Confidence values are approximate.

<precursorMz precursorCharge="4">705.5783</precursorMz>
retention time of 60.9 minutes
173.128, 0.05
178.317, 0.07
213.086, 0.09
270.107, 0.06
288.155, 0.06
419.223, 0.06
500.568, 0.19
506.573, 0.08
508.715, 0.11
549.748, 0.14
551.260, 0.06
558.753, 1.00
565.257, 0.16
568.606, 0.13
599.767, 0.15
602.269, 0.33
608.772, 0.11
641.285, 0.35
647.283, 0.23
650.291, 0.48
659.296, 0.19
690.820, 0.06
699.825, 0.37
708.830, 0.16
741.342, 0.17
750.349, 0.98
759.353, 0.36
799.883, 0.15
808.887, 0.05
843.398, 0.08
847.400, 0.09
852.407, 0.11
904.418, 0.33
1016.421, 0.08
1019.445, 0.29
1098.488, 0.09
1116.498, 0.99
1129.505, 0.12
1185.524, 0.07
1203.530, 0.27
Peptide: TN(deam)HFGHTGYISTVTVSPDGSLC(nem)ASGGK
Conf.: 0.85
Not ruled out: other [0.15]
Theoretical neutral mass: 2818.2868 Da; Precursor mass error: -1.0 ppm; Matched intensity: 89%; Bonds covered: 13 of 26; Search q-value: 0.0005; Neutral mass: 2818.284 Da
Interpreted peaks:
173.128, 0.05 [?]
178.317, 0.07 [?]
213.086, 0.09 [internal PD]
270.107, 0.06 [internal PDG]
288.155, 0.06 [internal STV]
419.223, 0.06 [y5]
500.568, 0.19 [?]
506.573, 0.08 [b14+++]
508.715, 0.11 [b9++]
549.748, 0.14 [y11-H2O++]
551.260, 0.06 [?]
558.753, 1.00 [y11++]
565.257, 0.16 [b10++]
568.606, 0.13 [b16+++]
599.767, 0.15 [b11-H2O++]
602.269, 0.33 [y12++]
608.772, 0.11 [b11++]
641.285, 0.35 [?]
647.283, 0.23 [y6]
650.291, 0.48 [b12-H2O++]
659.296, 0.19 [b12++]
690.820, 0.06 [?]
699.825, 0.37 [b13-H2O++]
708.830, 0.16 [b13++]
741.342, 0.17 [?]
750.349, 0.98 [b14-H2O++]
759.353, 0.36 [b14++]
799.883, 0.15 [b15-H2O++]
808.887, 0.05 [b15++]
843.398, 0.08 [b16-H2O++]
847.400, 0.09 [y8]
852.407, 0.11 [b16++]
904.418, 0.33 [y9]
1016.421, 0.08 [b9]
1019.445, 0.29 [y10]
1098.488, 0.09 [y11-H2O]
1116.498, 0.99 [y11]
1129.505, 0.12 [b10]
1185.524, 0.07 [y12-H2O]
1203.530, 0.27 [y12]

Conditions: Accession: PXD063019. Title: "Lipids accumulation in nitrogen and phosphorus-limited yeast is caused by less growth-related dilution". Species in the dataset: Yarrowia lipolytica and Rhodotorula toruloides. The sample: strain: IFO0880; material: cells; method: label-free data-dependent acquisition, Orbitrap Fusion Lumos. Enzyme: trypsin. The spectra were recorded with HCD fragmentation.